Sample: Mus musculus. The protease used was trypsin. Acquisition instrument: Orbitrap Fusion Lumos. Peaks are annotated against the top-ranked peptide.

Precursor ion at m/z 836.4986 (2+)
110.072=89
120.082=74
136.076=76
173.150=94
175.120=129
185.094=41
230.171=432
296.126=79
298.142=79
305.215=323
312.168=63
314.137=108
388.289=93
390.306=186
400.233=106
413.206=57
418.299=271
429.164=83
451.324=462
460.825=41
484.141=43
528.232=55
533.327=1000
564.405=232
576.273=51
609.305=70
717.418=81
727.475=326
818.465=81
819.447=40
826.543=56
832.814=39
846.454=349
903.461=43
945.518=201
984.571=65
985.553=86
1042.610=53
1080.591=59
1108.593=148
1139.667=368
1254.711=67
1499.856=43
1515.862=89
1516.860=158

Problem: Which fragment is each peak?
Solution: 533.327 b(2), 451.324 y(1), 1139.667 y(7), 846.454 b(5), 727.475 y(3), 305.215 intact tag, 418.299 b(1), 564.405 y(2), 945.518 b(6), 390.306 a(1), 1108.593 b(7), 314.137 internal PSE, 429.164 internal DPSE, 818.465 a(5), 717.418 b(4), 296.126 internal PSE-H2O, 136.076 imm Y, 1254.711 y(8), 1080.591 a(7), 413.206 internal PSEV, 826.543 y(4), 1042.610 y(6), 576.273 internal PSEVY, 185.094 internal PS

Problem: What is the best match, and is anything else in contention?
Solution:
  (tmtpro)-LDPSEVYLK(tmtpro)	99%

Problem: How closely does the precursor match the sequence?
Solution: The theoretical value, m/z 836.4943, yields a relative error of +5.2 ppm.

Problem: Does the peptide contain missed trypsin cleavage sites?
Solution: No.

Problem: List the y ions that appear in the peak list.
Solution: y1, y2, y3, y4, y6, y7 and y8.

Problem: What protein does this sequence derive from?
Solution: Membrane-associated guanylate kinase, WW and PDZ domain-containing protein 3 (Magi3, Q9EQJ9), residues 705 to 713.